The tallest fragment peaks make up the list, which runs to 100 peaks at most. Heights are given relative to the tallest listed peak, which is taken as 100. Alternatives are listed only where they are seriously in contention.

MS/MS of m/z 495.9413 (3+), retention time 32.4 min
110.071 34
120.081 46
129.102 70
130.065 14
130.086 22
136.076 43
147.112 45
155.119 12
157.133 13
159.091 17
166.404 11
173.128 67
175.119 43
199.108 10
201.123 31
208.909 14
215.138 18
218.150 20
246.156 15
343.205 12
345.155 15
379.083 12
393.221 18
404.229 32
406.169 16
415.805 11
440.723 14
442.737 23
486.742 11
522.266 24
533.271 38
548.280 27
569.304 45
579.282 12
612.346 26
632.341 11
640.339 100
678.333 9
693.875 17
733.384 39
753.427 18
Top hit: VSRPEAITVEWAK - 99%
Modifications: none; Formula: C67H108N18O20; Explained intensity: 52%; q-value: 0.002; Cleavage: one end was not made by the enzyme; Stretches of unproven order: S2-R3, P4-E5
Fragment annotation:
147.112 → y1+
218.150 → y2+
404.229 → y3+
533.271 → y4+
632.341 → y5+
733.384 → y6+
693.875 → y12++
343.205 → b3+
569.304 → b5+
640.339 → b6+
753.427 → b7+
129.102 → y1-H2O+
130.086 → y1-NH3+
201.123 → y2-NH3+
612.346 → a6+
215.138 → internal IT
159.091 → imm W

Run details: Peptides were produced with trypsin as the protease. Spectra were recorded on Q Exactive using HCD fragmentation.